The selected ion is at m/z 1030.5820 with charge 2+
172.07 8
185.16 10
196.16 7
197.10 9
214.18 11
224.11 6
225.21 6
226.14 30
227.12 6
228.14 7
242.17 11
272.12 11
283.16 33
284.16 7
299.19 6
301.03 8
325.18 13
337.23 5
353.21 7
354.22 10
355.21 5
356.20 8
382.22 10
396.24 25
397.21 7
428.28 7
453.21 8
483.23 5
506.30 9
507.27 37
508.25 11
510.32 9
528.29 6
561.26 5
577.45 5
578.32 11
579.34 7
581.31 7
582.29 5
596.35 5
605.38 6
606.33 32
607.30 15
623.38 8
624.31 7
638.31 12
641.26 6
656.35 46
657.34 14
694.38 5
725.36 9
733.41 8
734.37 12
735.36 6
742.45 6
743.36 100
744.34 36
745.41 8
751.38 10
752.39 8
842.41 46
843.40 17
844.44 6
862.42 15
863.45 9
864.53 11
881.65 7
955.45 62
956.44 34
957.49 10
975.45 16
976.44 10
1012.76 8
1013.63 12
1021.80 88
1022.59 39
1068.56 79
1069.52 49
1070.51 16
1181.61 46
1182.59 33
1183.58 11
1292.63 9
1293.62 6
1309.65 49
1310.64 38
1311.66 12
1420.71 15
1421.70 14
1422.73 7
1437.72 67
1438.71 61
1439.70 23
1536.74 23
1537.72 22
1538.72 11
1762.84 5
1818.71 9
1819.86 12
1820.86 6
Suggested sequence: QLGPQVQQIILVSPMGVSR(+10)
Confidence in the match: 99%
Modifications: a heavy SILAC label on R19 | Calculated mass: 2059.1487 Da | Mass error: +0.3 ppm | Taxon: Homo sapiens | Observed mass: 2059.149 Da | Stretches of unproven order: Q1-L2, P14-M15, G16-V17
Ions assigned:
y1: 185.16
a2: 214.18
b2-H2O: 224.11
b2: 242.17
y2: 272.12
b3: 299.19
y3-H2O: 353.21
y3-NH3: 354.22
b4: 396.24
b4 isotope: 397.21
y4: 428.28
b5-H2O: 506.30
b5-NH3: 507.27
b5-NH3 isotope: 508.25
b6-H2O: 605.38
b6-NH3: 606.33
b6-NH3 isotope: 607.30
b6: 623.38
y6-H2O: 638.31
y6: 656.35
y6 isotope: 657.34
y7-H2O: 725.36
b7-H2O: 733.41
b7-NH3: 734.37
b7-NH3 isotope: 735.36
y7: 743.36
y7 isotope: 744.34
b7: 751.38
y8: 842.41
y8 isotope: 843.40
b8-NH3: 862.42
b8-NH3 isotope: 863.45
y16++: 881.65
y9: 955.45
y9 isotope: 956.44
b9-NH3: 975.45
b9-NH3 isotope: 976.44
p-H2O++: 1021.80
y10: 1068.56
y10 isotope: 1069.52
y11: 1181.61
y11 isotope: 1182.59
y12-NH3: 1292.63
y12-NH3 isotope: 1293.62
y12: 1309.65
y12 isotope: 1310.64
y13-NH3: 1420.71
y13-NH3 isotope: 1421.70
y13: 1437.72
y13 isotope: 1438.71
y14: 1536.74
y14 isotope: 1537.72

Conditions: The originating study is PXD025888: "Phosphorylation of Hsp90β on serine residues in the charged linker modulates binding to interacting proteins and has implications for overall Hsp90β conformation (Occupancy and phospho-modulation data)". The sample material stems from Homo sapiens. Source instrument: Orbitrap Fusion. The fragment scans are low resolution (about ±0.5 m/z).